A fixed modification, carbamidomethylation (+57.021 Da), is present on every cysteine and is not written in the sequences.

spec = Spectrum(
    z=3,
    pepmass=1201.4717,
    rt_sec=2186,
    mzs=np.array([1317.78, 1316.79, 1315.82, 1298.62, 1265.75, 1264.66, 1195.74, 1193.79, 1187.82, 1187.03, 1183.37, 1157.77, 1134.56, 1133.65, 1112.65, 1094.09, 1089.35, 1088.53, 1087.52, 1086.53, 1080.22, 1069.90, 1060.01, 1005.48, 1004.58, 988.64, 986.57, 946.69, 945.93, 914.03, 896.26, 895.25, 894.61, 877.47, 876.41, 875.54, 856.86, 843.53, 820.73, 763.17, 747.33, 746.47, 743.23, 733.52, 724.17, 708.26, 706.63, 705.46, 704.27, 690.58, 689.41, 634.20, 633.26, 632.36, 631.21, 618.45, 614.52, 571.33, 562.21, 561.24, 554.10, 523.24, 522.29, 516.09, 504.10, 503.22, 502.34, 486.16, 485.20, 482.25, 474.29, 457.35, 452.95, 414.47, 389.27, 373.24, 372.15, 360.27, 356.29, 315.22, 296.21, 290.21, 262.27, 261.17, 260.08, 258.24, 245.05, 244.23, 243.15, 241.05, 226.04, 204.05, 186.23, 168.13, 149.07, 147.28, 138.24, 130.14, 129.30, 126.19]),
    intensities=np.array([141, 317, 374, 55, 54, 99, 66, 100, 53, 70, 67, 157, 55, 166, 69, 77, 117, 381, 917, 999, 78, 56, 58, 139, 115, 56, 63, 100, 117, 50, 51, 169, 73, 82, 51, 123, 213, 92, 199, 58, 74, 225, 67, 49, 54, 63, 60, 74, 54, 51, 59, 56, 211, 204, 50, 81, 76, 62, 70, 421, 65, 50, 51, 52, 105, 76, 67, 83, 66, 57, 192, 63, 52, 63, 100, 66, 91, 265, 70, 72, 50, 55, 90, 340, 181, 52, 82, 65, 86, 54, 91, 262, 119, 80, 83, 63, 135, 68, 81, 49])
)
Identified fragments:
147.28  y1
243.15  y2-H2O or b2-NH3
260.08  b2
261.17  y2
360.27  y3
372.15  b3-NH3
389.27  b3
474.29  y4
486.16  b4-H2O
504.10  b4
561.24  y5
562.21  y5 13C
632.36  y6
633.26  b5
634.20  b5 13C
746.47  y7
747.33  y7 13C
875.54  y8
876.41  y8 13C
877.47  b7-H2O
895.25  b7
896.26  b7 13C
986.57  y9-H2O
1004.58  y9
1005.48  b8-H2O
1069.90  b18(2+)
1133.65  y10
1134.56  y10 13C
1264.66  y11
1265.75  y11 13C
Peptide: MQEDEFDQGNQEQEDNSNAEMEEENASNVNK (prob. 0.99)
Modifications: none | Molecular formula: C140H212N42O66S2 | Calculated mass: 3601.3965 Da | Precursor error: -0.9 ppm | Cleavages seen: 17 of 30 | Protein match: SPARC-like protein 1 (SPARCL1, Q14515) | Protein positions: 256-286 | Organism: Homo sapiens | Residues whose order the peaks leave open: M1-Q2, F6-D7, Q8-N18, A19-E20

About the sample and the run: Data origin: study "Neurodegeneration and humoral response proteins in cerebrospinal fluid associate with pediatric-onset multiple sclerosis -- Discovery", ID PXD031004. The sample analysed here came from Homo sapiens. The sample: material: cerebrospinal fluid; time: first demyelinating attack. Protease for the digest: trypsin. Which instrument? Orbitrap Fusion. Fragment tolerance: 0.5 m/z.